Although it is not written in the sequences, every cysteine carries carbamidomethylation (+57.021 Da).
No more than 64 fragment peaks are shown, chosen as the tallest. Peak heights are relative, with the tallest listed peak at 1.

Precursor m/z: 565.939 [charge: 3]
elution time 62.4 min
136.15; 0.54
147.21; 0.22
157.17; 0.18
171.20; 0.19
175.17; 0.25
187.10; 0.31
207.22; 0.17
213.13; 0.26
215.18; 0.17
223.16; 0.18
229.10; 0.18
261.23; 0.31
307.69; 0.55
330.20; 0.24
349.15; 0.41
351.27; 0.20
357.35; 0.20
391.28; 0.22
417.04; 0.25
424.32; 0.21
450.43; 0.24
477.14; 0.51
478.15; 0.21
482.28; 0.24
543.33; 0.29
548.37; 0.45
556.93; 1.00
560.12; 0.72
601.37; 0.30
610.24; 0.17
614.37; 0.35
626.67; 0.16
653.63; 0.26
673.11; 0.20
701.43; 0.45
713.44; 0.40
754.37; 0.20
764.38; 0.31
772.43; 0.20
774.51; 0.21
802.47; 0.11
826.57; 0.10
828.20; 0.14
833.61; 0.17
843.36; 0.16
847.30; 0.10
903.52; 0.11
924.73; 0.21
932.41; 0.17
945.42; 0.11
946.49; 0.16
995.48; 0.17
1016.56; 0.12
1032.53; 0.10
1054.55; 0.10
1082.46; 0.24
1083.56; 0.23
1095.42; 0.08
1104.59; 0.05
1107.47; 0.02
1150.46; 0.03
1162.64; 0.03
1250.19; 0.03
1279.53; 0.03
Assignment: SFRPIYCASHQSSR
Estimated probability: 99%
Modifications: only the fixed ones | Calculated mass: 1694.7947 Da | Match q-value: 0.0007 | From protein: Crystallin, beta A1, like 1 (cryba1l1, A0A8M1N5I8) | Position in protein: 105-118 | Protein's organism: Danio rerio | Precursor neutral mass: 1694.795 Da | Termini: one end was not made by the enzyme | Residues whose order the peaks leave open: S1-R3, P4-I5
Matched peaks: prec-18^3+ 560.12, y5^2+ 307.69, imm(Y) 136.15, y4 477.14, y9^2+ 548.37, y6 701.43, y3 349.15, y5 614.37, b6 764.38, b5 601.37, y11^2+ 653.63, y1 175.17, b9 1082.46, b3 391.28, y4 isotope 478.15, y6^2+ 351.27, y7 772.43, y1-18 157.17, b8 995.48, y8 932.41, a2 207.22, b10^2+ 610.24, y9 1095.42

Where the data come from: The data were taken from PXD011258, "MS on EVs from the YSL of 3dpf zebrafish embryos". Sample: Danio rerio. Recorded for this sample: material: extracellular vesicles. The peptides come from proteins digested with trypsin. Instrument: LTQ Orbitrap, HCD. The fragment scans are low resolution (about ±0.5 m/z).